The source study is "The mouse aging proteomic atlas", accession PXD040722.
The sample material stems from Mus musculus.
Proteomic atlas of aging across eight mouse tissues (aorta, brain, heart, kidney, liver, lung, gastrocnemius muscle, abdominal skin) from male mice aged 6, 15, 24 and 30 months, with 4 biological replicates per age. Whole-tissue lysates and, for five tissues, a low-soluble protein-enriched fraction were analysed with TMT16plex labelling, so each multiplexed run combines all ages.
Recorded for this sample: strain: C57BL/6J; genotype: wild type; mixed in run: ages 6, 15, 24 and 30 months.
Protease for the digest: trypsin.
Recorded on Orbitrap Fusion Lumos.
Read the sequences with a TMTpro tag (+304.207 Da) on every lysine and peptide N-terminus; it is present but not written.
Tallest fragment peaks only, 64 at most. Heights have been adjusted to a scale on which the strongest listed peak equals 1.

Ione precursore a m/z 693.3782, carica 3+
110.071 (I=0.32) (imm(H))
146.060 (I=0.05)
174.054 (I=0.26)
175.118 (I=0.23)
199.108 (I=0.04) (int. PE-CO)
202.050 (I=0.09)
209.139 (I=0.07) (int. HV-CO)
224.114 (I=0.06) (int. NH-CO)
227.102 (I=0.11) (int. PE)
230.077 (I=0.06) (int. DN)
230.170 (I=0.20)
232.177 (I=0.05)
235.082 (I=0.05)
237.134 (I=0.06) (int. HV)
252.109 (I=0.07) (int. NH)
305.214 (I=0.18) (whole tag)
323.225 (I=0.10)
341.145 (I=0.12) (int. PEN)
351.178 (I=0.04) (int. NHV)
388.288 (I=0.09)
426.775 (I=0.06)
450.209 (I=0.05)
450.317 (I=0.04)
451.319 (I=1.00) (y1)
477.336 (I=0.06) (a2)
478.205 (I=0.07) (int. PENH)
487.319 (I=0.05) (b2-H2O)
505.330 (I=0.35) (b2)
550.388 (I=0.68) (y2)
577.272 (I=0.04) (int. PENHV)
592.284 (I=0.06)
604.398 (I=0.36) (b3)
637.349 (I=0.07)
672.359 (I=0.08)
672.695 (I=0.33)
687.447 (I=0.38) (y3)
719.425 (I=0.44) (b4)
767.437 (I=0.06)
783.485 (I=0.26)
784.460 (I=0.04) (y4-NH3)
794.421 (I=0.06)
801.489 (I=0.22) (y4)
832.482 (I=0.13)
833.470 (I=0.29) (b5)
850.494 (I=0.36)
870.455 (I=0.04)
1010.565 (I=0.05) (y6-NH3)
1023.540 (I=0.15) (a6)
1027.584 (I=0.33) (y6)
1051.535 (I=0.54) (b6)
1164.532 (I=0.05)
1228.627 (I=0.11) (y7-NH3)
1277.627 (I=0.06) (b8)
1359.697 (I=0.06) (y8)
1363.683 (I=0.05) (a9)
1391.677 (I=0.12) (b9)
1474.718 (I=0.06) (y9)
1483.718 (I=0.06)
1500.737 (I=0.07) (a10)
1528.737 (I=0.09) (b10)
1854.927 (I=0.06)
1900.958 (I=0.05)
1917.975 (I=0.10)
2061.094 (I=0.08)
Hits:
- SIVDNW(+31.99)PENHVK	0.90
Mods: dioxidation on W6 | Elemental formula: C80[13C]14H146N20[15N]4O28 | Monoisotopic mass: 2077.1089 Da | Precursor mass error: +1.8 ppm | Intensity explained: 69% | Bonds covered: 9 of 11 | From protein: NAD-dependent malic enzyme, mitochondrial (Me2, Q99KE1) | Residues: 145-156 | Organism: Mus musculus | Observed mass: 2077.113 Da